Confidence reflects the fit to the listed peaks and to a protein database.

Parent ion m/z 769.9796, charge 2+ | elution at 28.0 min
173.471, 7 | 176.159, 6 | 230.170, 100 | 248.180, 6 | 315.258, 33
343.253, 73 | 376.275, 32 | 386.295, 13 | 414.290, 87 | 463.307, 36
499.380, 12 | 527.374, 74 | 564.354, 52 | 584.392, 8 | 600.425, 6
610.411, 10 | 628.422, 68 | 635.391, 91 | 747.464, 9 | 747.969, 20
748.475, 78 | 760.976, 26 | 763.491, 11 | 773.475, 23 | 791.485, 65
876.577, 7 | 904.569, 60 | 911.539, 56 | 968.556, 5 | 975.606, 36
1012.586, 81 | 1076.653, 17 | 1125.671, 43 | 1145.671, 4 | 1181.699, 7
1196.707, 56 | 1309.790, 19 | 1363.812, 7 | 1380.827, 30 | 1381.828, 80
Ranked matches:
  (tmt)-LALTYIATSK(tmt), 0.99
PTMs: a TMT 6/10/11-plex tag on the N-terminus and a TMT 6/10/11-plex tag on K10
Calculated monoisotopic mass: 1537.9485 Da
Intensity explained: 86%
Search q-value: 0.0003
From protein: Homoserine dehydrogenase (CTHT_0043810, G0S8X8)
Observed mass: 1537.945 Da
Stretches of unproven order: none
Assignments: 230.170 = intact tag; 315.258 = a1; 343.253 = b1; 376.275 = y1; 386.295 = a2; 414.290 = b2; 463.307 = y2; 499.380 = a3; 527.374 = b3; 564.354 = y3; 600.425 = a4; 610.411 = b4-H2O; 628.422 = b4; 635.391 = y4; 748.475 = y5; 760.976 = p-H2O++; 763.491 = a5; 773.475 = b5-H2O; 791.485 = b5; 876.577 = a6; 904.569 = b6; 911.539 = y6; 975.606 = b7; 1012.586 = y7; 1076.653 = b8; 1125.671 = y8; 1145.671 = b9-H2O; 1196.707 = y9

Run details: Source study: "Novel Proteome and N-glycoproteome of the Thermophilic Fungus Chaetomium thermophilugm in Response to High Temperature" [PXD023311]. The biological material was derived from Thermochaetoides thermophila. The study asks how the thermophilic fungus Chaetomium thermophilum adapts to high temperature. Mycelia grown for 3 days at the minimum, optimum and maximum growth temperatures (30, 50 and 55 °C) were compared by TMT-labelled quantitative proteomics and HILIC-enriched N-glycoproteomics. Recorded for this sample: strain: CGMCC 3.17990; material: mycelium; medium: CCM medium; time: 3 days growth; temperature: 30, 50 and 55 °C mixed in one TMT set; fraction: 18. Digestion of the proteins employed trypsin. Instrument: Q Exactive Plus (fragmentation by HCD).